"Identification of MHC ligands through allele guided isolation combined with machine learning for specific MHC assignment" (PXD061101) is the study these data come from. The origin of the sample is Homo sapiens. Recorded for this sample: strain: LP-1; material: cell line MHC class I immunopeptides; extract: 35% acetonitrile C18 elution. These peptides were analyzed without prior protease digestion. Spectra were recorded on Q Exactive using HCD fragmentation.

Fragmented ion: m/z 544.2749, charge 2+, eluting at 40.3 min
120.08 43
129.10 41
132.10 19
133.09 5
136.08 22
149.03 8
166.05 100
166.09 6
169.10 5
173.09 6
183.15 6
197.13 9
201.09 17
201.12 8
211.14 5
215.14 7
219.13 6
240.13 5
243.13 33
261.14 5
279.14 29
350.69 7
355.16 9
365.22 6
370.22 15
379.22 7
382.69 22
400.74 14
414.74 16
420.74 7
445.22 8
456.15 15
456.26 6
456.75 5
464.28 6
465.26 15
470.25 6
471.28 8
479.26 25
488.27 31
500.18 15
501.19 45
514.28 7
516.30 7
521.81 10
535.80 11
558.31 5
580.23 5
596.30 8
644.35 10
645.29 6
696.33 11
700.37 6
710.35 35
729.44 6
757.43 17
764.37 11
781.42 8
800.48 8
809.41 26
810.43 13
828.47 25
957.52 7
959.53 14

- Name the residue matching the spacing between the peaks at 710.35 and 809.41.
  A residue mass of 99.07, that of valine (V), matches the observed gap of 99.06.

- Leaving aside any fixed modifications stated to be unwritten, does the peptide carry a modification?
  Yes. Modification(s): oxidation on M10.

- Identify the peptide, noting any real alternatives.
  1. LPAADQNVIM[Oxidation], probability 99%

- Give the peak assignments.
  166.05 (y1) | 710.35 (b7) | 279.14 (y2) | 809.41 (b8) | 355.16 (internal PAAD) | 781.42 (a8) | 596.30 (b6) | 215.14 (y2-64) | 183.15 (a2) | 211.14 (b2) | 240.13 (internal PAA)

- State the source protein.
  NCK-interacting protein with SH3 domain (NCKIPSD, Q9NZQ3), residues 565 to 574.

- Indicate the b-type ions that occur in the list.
  b2, b6, b7 and b8.

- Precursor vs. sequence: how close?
  The computed m/z is 544.2762; the error is therefore -2.5 ppm.

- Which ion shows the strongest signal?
  The ion y1 gives the peak at m/z 166.05; it corresponds to the last residue (M), charge 1+.